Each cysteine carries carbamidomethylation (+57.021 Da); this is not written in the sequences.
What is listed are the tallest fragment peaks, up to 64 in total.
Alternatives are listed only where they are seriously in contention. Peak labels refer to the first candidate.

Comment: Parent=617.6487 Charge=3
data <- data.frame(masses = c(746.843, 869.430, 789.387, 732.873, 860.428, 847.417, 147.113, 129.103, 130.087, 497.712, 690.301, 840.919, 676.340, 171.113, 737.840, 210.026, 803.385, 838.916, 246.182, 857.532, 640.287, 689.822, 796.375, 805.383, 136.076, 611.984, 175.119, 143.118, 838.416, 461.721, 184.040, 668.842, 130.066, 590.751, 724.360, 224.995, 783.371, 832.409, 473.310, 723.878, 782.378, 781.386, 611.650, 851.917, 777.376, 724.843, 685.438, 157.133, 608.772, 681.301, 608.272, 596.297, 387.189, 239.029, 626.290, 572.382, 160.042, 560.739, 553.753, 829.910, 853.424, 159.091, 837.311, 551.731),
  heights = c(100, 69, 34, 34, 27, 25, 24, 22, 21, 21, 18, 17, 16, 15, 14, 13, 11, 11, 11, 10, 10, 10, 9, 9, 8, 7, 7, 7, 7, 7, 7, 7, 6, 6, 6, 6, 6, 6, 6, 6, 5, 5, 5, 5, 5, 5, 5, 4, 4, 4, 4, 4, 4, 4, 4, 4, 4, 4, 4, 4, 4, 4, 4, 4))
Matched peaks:
- 129.103: y1-H2O
- 130.087: y1-NH3
- 143.118: a2
- 147.113: y1
- 159.091: Imm-W
- 171.113: b2
- 246.182: y2
- 387.189: b4
- 473.310: y4
- 572.382: y5
- 611.650: p-H2O³⁺
- 611.984: p-H2O³⁺+i
- 676.340: y12²⁺
- 723.878: y13-H2O²⁺
- 781.386: y14-H2O²⁺
- 832.409: y15-NH3²⁺
- 840.919: y15²⁺
- 857.532: y7
- 860.428: y16-H2O²⁺
- 869.430: y16²⁺
Putative peptide: IGTDLGLGNDWVVNIVK + a calcium ion in place of two protons (+37.947 Da) (site open) (0.90)

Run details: For digestion, trypsin was used. For these measurements the instrument was Q Exactive.